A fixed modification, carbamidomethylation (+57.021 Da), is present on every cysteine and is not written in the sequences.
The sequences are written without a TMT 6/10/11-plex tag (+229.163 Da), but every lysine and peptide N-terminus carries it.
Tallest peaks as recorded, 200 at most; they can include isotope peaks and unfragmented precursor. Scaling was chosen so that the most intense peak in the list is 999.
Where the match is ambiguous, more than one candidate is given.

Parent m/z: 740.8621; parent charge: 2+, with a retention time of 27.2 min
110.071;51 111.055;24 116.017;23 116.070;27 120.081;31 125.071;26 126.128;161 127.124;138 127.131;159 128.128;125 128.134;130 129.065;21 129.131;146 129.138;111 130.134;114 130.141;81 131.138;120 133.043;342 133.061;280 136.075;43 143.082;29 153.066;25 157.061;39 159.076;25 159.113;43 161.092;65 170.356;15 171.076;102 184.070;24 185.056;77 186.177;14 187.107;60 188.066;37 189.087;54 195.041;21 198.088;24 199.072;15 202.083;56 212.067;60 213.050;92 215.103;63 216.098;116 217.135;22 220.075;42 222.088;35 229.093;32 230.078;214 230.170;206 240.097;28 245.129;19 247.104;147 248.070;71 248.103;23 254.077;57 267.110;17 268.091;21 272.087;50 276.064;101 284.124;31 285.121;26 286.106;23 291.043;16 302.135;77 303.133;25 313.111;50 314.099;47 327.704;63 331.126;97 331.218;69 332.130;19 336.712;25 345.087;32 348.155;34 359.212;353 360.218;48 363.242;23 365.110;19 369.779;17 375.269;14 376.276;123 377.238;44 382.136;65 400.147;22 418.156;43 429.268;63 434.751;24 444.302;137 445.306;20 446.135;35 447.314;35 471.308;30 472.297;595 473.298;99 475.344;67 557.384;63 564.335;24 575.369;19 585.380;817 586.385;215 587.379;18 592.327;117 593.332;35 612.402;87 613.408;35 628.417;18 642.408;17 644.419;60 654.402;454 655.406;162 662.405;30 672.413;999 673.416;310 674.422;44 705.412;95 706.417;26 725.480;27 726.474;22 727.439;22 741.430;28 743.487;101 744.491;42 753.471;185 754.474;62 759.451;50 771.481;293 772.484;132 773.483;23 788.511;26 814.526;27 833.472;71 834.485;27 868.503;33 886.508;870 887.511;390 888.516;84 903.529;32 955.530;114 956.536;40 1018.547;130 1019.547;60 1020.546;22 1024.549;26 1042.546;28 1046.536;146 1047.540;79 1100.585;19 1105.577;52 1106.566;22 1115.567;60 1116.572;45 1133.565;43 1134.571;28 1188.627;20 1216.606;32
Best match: EILSVDCSTNN (very strong, 99%)
Molecular formula: C57[13C]4H102N15[15N]O24S
Calculated monoisotopic mass: 1479.7078 Da
Intensity explained: 78%
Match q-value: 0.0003
Protein match: Clusterin (CLU, P10909)
Protein's organism: Homo sapiens
Neutral mass: 1479.710 Da
Termini: one end was not made by the enzyme
Residues whose order the peaks leave open: none
Interpreted peaks: reporter = 126.128; reporter = 127.124; reporter = 127.131; reporter = 128.128; reporter = 128.134; reporter = 129.131; reporter = 129.138; reporter = 130.134; reporter = 130.141; reporter = 131.138; imm(C(cam)) = 133.043; y1 = 133.061; int(SV-CO) = 159.113; int(ST-CO) = 161.092; int(ST-H2O) = 171.076; int(SV) = 187.107; int(ST) = 189.087; int(TN-H2O) = 198.088; int(VD) = 215.103; int(TN) = 216.098; int(CS-CO) = 220.075; y2-H2O = 229.093; y2-NH3 = 230.078; tag ion = 230.170; y2 = 247.104; int(CS) = 248.070; int(DC) = 276.064; int(SVD-H2O) = 284.124; int(SVD) = 302.135; y3-NH3 = 331.126; a1 = 331.218; y3-NH3 iso1 = 332.130; y3 = 348.155; b1 = 359.212; b1 iso1 = 360.218; y4-NH3 = 418.156; a2 = 444.302; a2 iso1 = 445.306; b2 = 472.297; b2 iso1 = 473.298; a3 = 557.384; b3 = 585.380; b3 iso1 = 586.385; a4 = 644.419; b4-H2O = 654.402; b4-H2O iso1 = 655.406; b4 = 672.413; b4 iso1 = 673.416; b4 iso2 = 674.422; a5 = 743.487; a5 iso1 = 744.491; b5-H2O = 753.471; b5-H2O iso1 = 754.474; b5 = 771.481; b5 iso1 = 772.484; b5 iso2 = 773.483; b6-H2O = 868.503; b6 = 886.508; b6 iso1 = 887.511; b6 iso2 = 888.516; a7 = 1018.547; a7 iso1 = 1019.547; a7 iso2 = 1020.546; b7 = 1046.536; b7 iso1 = 1047.540; a8 = 1105.577; b8-H2O = 1115.567; b8-H2O iso1 = 1116.572; b8 = 1133.565; b8 iso1 = 1134.571; b9-H2O = 1216.606

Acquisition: The sample under study is from Homo sapiens. The sample: material: vitreous humor. Proteolysis was carried out with trypsin. Instrument: Orbitrap Exploris 480, HCD.